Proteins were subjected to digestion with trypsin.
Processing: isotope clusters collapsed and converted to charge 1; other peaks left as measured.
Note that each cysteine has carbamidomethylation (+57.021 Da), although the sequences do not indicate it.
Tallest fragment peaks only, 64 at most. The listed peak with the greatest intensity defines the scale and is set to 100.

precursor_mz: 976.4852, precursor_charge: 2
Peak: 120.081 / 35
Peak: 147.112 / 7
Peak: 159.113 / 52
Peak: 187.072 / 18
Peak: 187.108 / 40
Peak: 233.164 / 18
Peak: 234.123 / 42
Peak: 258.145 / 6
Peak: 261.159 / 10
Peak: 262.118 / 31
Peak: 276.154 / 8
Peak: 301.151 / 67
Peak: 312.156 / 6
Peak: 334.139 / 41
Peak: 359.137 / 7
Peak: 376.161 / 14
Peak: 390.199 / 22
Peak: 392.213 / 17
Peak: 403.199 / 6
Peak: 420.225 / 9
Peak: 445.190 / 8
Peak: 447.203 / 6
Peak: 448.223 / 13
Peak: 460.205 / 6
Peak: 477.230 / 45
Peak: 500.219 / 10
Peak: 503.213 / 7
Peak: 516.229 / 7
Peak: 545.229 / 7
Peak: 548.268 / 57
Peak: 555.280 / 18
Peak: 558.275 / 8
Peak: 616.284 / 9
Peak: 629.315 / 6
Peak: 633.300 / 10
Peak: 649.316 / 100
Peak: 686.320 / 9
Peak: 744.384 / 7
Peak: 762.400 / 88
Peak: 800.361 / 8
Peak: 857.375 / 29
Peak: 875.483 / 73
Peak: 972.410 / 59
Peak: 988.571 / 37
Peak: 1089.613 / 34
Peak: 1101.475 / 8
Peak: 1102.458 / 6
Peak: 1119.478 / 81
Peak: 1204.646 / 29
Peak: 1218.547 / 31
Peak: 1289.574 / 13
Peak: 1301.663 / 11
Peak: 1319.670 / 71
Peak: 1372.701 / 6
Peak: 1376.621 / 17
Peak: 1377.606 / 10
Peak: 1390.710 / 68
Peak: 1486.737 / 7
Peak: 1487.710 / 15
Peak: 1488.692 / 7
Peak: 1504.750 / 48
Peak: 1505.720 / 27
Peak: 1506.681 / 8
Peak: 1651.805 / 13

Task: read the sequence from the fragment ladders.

A neutral mass of 1950.956 Da follows from the precursor at m/z 976.4852 with charge 2+.

y series from the C-terminal end, starting value H2O + H+ (19.018):
y1 147.112: +128.094 = K
y2 276.154: +129.042 = E
y3 390.199: +114.045 = N
y4 477.230: +87.031 = S
y5 548.268: +71.038 = A
y6 649.316: +101.048 = T
y7 762.400: +113.084 = L/I
y8 875.483: +113.083 = L/I
y9 988.571: +113.088 = L/I
y10 1089.613: +101.042 = T
y11 1204.646: +115.033 = D
y12 1319.670: +115.024 = D
y13 1390.710: +71.040 = A
y14 1504.750: +114.040 = N
y15 1651.805: +147.055 = F
From the last y ion up to MH+: 300.16 = a gap, left open

From a start of one proton (1.007), the b ions read from the N-terminal end:
b2 187.108: +186.101 = a gap (could be S + V, in either order)
b3 301.151: +114.043 = N
b4 448.223: +147.072 = F
b6 633.300: +185.077 = a gap (could be A + N, or G + Q, in either order)

Combined: (186.101 Da)NFNADDTLLLTASNEK. These steps give only the mass of each gap. Any L could be I.

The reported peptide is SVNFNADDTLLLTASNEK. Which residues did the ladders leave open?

SV weighs 186.100, for the gap of 186.101.
Its calculated mass is 1950.953 Da, and the precursor gives 1950.956.

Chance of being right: 99%
Labelled peaks: 120.081 immonium F | 147.112 y1 | 159.113 a2 | 187.072 AD internal | 187.108 b2 | 234.123 NF-CO internal | 258.145 y2-H2O | 262.118 NF internal | 276.154 y2 | 301.151 b3 | 376.161 NFN internal | 390.199 y3 | 420.225 a4 | 445.190 DDTL internal | 448.223 b4 | 460.205 y4-NH3 | 477.230 y4 | 548.268 y5 | 633.300 b6 | 649.316 y6 | 744.384 y7-H2O | 762.400 y7 | 875.483 y8 | 988.571 y9 | 1089.613 y10 | 1204.646 y11 | 1301.663 y12-H2O | 1319.670 y12 | 1372.701 y13-H2O | 1390.710 y13 | 1486.737 y14-H2O | 1504.750 y14 | 1651.805 y15